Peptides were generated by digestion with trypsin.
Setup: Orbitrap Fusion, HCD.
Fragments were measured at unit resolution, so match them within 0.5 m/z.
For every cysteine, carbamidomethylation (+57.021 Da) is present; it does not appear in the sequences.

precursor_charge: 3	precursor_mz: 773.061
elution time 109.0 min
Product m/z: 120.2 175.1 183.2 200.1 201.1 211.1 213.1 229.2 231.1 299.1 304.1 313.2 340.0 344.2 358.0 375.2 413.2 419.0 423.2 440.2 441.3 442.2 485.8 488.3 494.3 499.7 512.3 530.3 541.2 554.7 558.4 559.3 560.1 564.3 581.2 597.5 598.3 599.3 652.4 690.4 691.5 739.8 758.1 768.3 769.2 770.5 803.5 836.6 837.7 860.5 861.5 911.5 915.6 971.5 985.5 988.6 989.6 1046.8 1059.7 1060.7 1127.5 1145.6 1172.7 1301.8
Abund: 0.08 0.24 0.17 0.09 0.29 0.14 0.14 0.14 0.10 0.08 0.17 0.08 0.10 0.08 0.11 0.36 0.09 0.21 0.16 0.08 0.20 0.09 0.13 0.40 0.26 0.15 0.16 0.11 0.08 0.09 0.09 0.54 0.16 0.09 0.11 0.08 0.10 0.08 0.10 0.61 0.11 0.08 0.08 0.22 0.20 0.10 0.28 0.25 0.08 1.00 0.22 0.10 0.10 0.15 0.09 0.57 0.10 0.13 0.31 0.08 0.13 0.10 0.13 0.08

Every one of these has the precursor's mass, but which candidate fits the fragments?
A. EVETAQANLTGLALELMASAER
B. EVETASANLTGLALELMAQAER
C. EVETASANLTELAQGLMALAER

Select C (EVETASANLTELAQGLMALAER). Totals of matched b and y ions: 7 for A, 10 for B and 19 for C.

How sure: 99%
Explained peaks: {"y8": 860.5, "y6": 690.4, "y9": 988.6, "y5": 559.3, "y4": 488.3, "y3": 375.2, "y10": 1059.7, "a2": 201.1, "y7": 803.5, "y1": 175.1, "y8 iso1": 861.5, "b4-H2O": 441.3, "y2": 304.1, "b5-H2O": 512.3, "y9-NH3 or y19-H2O++": 971.5, "b2-H2O": 211.1, "b2": 229.2, "b11-H2O": 1127.5, "y11": 1172.7, "y6 iso1": 691.5, "b3": 358.0, "b5": 530.3, "b11": 1145.6, "b9 or b18++": 915.6, "y9 iso1": 989.6, "b11-H2O++": 564.3, "y10 iso1": 1060.7, "y12": 1301.8, "b15++": 758.1, "y5-H2O": 541.2}